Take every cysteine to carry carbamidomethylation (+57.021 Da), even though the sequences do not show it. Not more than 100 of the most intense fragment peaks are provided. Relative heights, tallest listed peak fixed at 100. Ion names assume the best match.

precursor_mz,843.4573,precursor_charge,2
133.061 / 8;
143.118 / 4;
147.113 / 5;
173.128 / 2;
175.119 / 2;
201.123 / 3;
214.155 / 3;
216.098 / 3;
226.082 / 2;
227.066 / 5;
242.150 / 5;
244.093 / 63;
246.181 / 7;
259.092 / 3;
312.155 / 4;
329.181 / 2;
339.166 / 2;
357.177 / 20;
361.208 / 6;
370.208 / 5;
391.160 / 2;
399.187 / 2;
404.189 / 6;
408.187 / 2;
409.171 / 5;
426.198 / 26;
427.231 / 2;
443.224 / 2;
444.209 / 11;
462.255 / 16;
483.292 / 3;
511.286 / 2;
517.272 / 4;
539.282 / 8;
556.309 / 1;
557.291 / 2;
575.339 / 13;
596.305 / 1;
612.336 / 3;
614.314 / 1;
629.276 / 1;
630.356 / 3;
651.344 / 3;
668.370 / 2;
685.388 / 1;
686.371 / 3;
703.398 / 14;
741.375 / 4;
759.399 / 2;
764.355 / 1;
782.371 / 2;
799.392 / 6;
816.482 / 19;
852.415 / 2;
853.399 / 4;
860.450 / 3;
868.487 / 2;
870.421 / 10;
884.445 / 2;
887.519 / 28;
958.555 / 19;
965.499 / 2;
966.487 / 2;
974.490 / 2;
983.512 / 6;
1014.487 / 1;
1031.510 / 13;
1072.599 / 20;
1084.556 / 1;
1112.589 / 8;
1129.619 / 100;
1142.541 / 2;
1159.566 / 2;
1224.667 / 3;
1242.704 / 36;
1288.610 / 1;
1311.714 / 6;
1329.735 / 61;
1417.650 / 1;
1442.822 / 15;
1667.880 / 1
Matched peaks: 147.11 [y1 +K], 246.18 [y2 +V], 361.21 [y3 +D], 462.26 [y4 +T], 575.34 [y5 +I], 703.40 [y6 +Q], 816.48 [y7 +L], 887.52 [y8 +A], 958.56 [y9 +A], 1072.60 [y10 +N], 1129.62 [y11 +G], 1242.70 [y12 +L], 1329.74 [y13 +S], 1442.82 [y14 +L], 244.09 [b2 +DQ], 357.18 [b3 +L], 444.21 [b4 +S], 557.29 [b5 +L], 614.31 [b6 +G], 799.39 [b8 +NA], 983.51 [b10 +AL], 1224.67 [b12 +QI], 685.39 [y6-H2O], 686.37 [y6-NH3], 1112.59 [y11-NH3], 556.31 [y11-H2O 2+], 1311.71 [y13-H2O], 226.08 [b2-H2O], 227.07 [b2-NH3], 339.17 [b3-H2O], 426.20 [b4-H2O], 539.28 [b5-H2O], 596.31 [b6-H2O], 782.37 [b8-NH3], 852.42 [b9-H2O], 853.40 [b9-NH3], 965.50 [b10-H2O], 966.49 [b10-NH3], 216.10 [a2], 329.18 [a3], 173.13 [internal LS-CO], 201.12 [internal LS], 214.16 [internal QL-CO], 242.15 [internal QL], 370.21 [internal NAAL]
Proposed peptide: DQLSLGNAALQITDVK (99%)
Precursor mass error: +0.3 ppm
Backbone bonds with an ion: 14 of 15
From protein: Programmed cell death 1 ligand 1 (CD274, Q9NZQ7)
Neutral mass: 1684.900 Da

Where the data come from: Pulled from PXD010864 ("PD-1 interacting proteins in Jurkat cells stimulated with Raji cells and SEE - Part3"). The sample was prepared from Homo sapiens. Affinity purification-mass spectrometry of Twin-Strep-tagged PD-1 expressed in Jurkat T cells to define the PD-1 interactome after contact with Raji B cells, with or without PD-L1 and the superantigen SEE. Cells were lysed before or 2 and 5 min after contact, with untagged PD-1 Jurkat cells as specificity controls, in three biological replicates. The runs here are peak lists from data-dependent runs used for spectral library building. Experimental condition: strain: Jurkat T cells with Raji B cells; material: cell lysate; extract: Strep-Tactin affinity purification of PD-1 complexes. Proteolytic enzyme: trypsin. Measured on Orbitrap Fusion Lumos. Charge deconvolution was applied to those fragments whose charge was readable.